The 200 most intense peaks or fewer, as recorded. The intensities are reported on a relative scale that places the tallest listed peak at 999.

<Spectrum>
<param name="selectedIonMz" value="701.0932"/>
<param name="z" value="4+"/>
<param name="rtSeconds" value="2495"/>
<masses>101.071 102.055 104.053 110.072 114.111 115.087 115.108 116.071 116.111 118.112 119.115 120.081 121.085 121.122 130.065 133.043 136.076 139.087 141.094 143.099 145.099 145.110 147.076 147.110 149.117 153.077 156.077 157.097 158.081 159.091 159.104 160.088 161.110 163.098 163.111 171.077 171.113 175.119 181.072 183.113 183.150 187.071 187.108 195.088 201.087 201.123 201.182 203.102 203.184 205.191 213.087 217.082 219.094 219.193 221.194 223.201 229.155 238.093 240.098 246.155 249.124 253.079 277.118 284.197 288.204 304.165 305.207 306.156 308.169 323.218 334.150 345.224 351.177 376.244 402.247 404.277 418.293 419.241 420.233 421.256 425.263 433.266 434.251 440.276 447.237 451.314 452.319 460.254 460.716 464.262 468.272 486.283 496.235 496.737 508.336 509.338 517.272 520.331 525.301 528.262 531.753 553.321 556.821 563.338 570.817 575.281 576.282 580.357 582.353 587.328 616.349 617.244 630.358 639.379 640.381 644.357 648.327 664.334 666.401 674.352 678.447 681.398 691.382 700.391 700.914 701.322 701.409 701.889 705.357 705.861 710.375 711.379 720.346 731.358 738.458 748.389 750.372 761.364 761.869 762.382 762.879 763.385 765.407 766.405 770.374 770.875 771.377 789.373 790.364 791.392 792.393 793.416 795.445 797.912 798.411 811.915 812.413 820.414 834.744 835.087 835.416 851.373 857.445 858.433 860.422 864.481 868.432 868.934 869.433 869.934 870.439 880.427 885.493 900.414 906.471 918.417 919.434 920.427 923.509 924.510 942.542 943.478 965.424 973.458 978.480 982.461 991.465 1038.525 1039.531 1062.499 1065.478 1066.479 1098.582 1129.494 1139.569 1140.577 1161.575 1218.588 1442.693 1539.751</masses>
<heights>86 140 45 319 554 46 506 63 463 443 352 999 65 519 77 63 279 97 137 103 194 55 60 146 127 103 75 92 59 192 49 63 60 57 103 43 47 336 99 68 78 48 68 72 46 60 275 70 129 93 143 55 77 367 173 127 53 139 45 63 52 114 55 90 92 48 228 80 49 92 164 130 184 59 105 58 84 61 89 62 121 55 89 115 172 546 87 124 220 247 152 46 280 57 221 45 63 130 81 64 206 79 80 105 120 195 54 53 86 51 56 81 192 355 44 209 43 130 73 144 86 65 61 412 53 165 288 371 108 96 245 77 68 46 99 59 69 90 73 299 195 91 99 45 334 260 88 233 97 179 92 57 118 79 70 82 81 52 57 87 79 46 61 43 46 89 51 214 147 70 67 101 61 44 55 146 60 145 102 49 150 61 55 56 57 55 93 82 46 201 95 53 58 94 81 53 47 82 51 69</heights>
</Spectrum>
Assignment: [iTRAQ8plex]-YGGQFPSRPDNVNFEDVDDVAR 0.99
Mods: an iTRAQ 8-plex tag on the N-terminus | Error: +2.8 ppm | Matched intensity: 29% | Cleavages seen: 16 of 21 | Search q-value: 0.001 | From protein: Hemocyanin (C7M84_018725, A0A3R7P7W3) | Observed mass: 2800.344 Da | Order not shown by the fragments: G3-Q4, P6-D10
Peak identities: tag reporter 114.11 | tag reporter 121.12 | tag reporter 115.11 | tag reporter 116.11 | tag reporter 118.11 | tag reporter 119.12 | y1 175.12 | b11(2+) 762.38 | imm. Y 136.08 | b4 710.38 | y7 789.37 | b13(2+) 868.93 | b11(2+) 13C 762.88 | y5 575.28 | b1 468.27 | b13(2+) 13C 869.43 | y8 918.42 | y6 674.35 | imm. E 102.06 | y3 345.22 | y4 460.25 | a1 440.28 | b10(2+) 705.36 | b10(2+) 13C 705.86 | y9 1065.48 | b11(2+) 13C2 763.39 | imm. Q 101.07 | b12(2+) 811.92 | b12(2+) 13C 812.41 | b2 525.30 | b4 13C 711.38 | b13(2+) 13C2 869.93 | b13(2+) 13C3 870.44 | y2 246.16 | b5 857.45 | y5 13C 576.28 | y9 13C 1066.48 | b13-NH3(2+) 860.42 | y8-H2O 900.41
Probably co-isolated: [iTRAQ8plex]-GNEDAEAAVGFVGMK[iTRAQ8plex] [z=3] - y1 451.31 | y3 639.38 | b4 720.35 | b6 920.43 | y6 942.54 | b7 991.47 | b8 1062.50 | b9 1161.58 | b10 1218.59

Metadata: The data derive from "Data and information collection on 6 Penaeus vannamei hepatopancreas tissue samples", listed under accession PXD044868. Sample species: Penaeus vannamei. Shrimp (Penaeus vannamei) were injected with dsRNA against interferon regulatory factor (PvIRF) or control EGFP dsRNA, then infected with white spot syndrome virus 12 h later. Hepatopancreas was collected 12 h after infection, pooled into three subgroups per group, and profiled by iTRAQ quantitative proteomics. Conditions of this sample: material: hepatopancreas; treatment: white spot syndrome virus infection; time: 12 h post infection. Protein cleavage by trypsin. Data acquired on Q Exactive HF.